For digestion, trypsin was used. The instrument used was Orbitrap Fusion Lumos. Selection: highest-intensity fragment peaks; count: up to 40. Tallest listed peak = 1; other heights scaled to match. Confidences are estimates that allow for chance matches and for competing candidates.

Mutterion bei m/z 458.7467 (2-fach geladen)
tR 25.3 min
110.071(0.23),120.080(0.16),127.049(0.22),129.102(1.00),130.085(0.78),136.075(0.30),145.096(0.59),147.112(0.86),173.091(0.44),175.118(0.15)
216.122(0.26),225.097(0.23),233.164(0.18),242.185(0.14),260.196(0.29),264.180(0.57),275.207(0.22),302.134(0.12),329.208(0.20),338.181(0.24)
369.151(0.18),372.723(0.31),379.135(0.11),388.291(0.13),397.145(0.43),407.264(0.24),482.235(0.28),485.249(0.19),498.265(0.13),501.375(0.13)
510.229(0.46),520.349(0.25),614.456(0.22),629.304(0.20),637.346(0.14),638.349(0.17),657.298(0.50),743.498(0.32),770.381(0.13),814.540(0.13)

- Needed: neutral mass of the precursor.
  915.479 Da, calculated as (m/z − 1.00728) × 2.

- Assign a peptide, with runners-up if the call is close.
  {"GDSHIFIK": "99%"}

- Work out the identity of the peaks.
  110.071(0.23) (immonium H),120.080(0.16) (immonium F),127.049(0.22) (unknown),129.102(1.00) (y1-H2O),130.085(0.78) (y1-NH3),136.075(0.30) (unknown),145.096(0.59) (unknown),147.112(0.86) (y1),173.091(0.44) (unknown),175.118(0.15) (unknown)
216.122(0.26) (unknown),225.097(0.23) (internal SH),233.164(0.18) (unknown),242.185(0.14) (y2-H2O),260.196(0.29) (y2),264.180(0.57) (unknown),275.207(0.22) (unknown),302.134(0.12) (unknown),329.208(0.20) (y5++),338.181(0.24) (internal SHI)
369.151(0.18) (a4),372.723(0.31) (y6++),379.135(0.11) (b4-H2O),388.291(0.13) (unknown),397.145(0.43) (b4),407.264(0.24) (y3),482.235(0.28) (a5),485.249(0.19) (internal SHIF),498.265(0.13) (unknown),501.375(0.13) (unknown)
510.229(0.46) (b5),520.349(0.25) (y4),614.456(0.22) (unknown),629.304(0.20) (a6),637.346(0.14) (unknown),638.349(0.17) (unknown),657.298(0.50) (b6),743.498(0.32) (unknown),770.381(0.13) (b7),814.540(0.13) (unknown)

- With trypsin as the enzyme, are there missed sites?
  No.

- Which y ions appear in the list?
  y1, y2, y3, y4, y5 and y6.

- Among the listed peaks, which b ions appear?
  b4, b5, b6 and b7.